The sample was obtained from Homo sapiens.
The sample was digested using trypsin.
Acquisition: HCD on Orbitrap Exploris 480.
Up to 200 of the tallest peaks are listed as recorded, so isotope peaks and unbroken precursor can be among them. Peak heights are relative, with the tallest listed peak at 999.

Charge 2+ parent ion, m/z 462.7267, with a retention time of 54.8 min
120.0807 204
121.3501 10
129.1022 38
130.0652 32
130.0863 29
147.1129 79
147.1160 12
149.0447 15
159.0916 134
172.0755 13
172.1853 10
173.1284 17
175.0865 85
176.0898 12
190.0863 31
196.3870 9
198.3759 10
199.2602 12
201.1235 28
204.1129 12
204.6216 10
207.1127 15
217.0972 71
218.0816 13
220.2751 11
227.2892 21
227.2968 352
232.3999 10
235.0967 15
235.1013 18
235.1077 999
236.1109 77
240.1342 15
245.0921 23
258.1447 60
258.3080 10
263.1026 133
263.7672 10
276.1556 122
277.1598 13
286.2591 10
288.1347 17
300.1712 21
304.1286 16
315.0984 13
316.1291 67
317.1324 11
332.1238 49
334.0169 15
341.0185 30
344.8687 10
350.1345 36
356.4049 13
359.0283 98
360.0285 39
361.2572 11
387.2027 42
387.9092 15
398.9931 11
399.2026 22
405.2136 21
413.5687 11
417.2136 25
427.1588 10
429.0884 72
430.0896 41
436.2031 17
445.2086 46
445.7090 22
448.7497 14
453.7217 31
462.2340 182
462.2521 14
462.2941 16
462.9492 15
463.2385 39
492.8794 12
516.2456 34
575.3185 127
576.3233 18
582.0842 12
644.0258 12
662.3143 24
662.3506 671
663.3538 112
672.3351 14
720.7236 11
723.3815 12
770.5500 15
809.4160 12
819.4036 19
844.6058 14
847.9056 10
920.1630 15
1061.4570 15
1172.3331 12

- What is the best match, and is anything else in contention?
  1. DFSLWEK (99%)

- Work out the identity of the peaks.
  147.1129 (y1) | 276.1556 (y2) | 575.3185 (y4) | 662.3506 (y5) | 809.4160 (y6) | 405.2136 (y6(2+)) | 263.1026 (b2) | 350.1345 (b3) | 129.1022 (y1-H2O) | 130.0863 (y1-NH3) | 258.1447 (y2-H2O) | 245.0921 (b2-H2O) | 332.1238 (b3-H2O) | 445.2086 (b4-H2O) | 235.1077 (a2) | 453.7217 (p-H2O(2+)) | 173.1284 (int SL-CO) | 201.1235 (int SL) | 288.1347 (int WE-CO) | 300.1712 (int LW) | 316.1291 (int WE) | 387.2027 (int SLW) | 516.2456 (int SLWE) | 120.0807 (imm(F)) | 159.0916 (imm(W)) | 236.1109 (a2 iso1) | 277.1598 (y2 iso1) | 317.1324 (int WE iso1) | 576.3233 (y4 iso1) | 663.3538 (y5 iso1)

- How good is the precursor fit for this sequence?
  Computed m/z 462.7267, giving 0.0 ppm error.

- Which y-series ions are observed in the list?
  y1, y2, y4, y5 and y6.

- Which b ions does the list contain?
  b2 and b3.